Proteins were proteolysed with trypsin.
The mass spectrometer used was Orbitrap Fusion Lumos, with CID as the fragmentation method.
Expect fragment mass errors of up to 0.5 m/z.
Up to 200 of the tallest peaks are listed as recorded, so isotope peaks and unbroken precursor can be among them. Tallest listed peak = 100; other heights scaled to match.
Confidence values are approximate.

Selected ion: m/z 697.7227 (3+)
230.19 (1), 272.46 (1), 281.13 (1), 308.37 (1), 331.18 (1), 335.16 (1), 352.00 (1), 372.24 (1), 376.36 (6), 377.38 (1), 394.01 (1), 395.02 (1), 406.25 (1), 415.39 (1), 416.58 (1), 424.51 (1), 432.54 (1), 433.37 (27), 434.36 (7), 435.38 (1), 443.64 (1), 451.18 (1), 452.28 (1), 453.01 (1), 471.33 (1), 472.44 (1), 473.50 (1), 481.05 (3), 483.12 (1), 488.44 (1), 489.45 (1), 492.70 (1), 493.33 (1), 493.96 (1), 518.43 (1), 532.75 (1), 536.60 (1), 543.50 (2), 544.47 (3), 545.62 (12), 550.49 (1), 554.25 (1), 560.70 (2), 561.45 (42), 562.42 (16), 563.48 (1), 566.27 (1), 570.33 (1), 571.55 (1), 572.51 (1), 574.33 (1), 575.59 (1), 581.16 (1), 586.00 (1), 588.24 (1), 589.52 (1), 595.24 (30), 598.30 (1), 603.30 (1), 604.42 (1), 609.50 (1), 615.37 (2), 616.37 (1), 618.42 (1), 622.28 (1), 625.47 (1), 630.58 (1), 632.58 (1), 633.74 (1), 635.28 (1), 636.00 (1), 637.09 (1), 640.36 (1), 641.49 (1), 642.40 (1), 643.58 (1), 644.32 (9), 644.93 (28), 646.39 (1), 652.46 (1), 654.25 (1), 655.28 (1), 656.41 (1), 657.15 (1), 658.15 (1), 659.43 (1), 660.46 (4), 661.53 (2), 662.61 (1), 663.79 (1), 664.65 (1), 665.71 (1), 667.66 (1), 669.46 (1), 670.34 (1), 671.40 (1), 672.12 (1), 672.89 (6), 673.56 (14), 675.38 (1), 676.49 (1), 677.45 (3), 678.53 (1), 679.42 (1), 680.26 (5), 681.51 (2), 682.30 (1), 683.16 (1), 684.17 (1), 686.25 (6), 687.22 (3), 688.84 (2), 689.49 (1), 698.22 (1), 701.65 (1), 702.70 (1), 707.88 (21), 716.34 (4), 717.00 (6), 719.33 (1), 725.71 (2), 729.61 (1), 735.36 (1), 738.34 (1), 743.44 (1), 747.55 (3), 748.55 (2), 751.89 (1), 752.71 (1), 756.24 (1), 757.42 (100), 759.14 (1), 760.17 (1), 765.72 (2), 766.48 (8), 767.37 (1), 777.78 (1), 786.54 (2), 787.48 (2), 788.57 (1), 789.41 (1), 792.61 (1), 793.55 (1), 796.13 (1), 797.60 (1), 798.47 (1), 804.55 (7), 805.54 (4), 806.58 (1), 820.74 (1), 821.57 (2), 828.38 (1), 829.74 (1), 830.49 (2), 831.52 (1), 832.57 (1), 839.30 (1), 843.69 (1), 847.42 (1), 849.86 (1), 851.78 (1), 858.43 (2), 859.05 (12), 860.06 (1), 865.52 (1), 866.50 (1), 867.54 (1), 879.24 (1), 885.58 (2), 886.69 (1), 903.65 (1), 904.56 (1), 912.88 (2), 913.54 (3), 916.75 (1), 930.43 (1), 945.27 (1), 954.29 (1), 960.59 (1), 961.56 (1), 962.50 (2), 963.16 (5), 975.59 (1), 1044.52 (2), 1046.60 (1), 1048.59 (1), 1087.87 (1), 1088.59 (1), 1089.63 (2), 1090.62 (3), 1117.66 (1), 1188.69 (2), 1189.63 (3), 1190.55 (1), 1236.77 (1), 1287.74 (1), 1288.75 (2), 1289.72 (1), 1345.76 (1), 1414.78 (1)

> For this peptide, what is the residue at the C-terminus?
Lysine (K)

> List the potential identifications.
(tmt)-TLQQMEEVVGSVQGK(tmt)
P(correct): 99%

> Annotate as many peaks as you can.
376.36: y1+ | 377.38: y1+ iso1 | 433.37: y2+ | 434.36: y2+ iso1 | 545.62: b7++ | 561.45: y3+ | 562.42: y3+ iso1 | 595.24: b8++ | 644.32: b9++ | 660.46: y4+ | 661.53: y4+ iso1 | 672.89: b10++ | 747.55: y5+ | 748.55: y5+ iso1 | 786.54: y6-H2O+ | 787.48: y6-NH3+ | 788.57: y6-NH3+ iso1 | 804.55: y6+ | 805.54: y6+ iso1 | 1089.63: b7+ | 1188.69: b8+